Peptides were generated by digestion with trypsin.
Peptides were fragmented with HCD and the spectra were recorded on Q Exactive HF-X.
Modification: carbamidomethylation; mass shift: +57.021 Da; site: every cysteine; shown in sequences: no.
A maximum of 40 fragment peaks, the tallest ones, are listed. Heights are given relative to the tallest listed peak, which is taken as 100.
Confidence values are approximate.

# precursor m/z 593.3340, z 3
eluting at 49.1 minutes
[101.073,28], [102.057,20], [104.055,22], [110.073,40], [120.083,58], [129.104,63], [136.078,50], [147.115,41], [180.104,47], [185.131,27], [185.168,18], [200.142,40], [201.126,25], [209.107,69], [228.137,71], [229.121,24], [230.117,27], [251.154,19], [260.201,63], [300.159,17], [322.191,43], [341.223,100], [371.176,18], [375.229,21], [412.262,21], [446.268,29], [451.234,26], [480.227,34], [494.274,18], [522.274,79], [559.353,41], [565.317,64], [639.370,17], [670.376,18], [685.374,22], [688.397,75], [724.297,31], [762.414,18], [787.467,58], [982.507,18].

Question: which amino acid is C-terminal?
K = lysine.

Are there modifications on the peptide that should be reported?
No, none.

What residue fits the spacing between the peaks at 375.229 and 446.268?
The difference is 71.039, which corresponds to alanine (A), residue mass 71.037.

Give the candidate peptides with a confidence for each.
IDKLYETQVELADLK
Match probability: 99%

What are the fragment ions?
imm(Q) 101.073
imm(E) 102.057
y1-H2O 129.104
imm(Y) 136.078
y1 147.115
a2 201.126
b2 229.121
y2 260.201
internal LAD 300.159
y3 375.229
y4 446.268
y5 559.353
y6 688.397
b6 762.414
y7 787.467

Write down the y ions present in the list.
y1, y2, y3, y4, y5, y6 and y7.

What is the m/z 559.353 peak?
The signal at m/z 559.353 corresponds to y5, namely the last 5 residues (LADLK), charge 1+.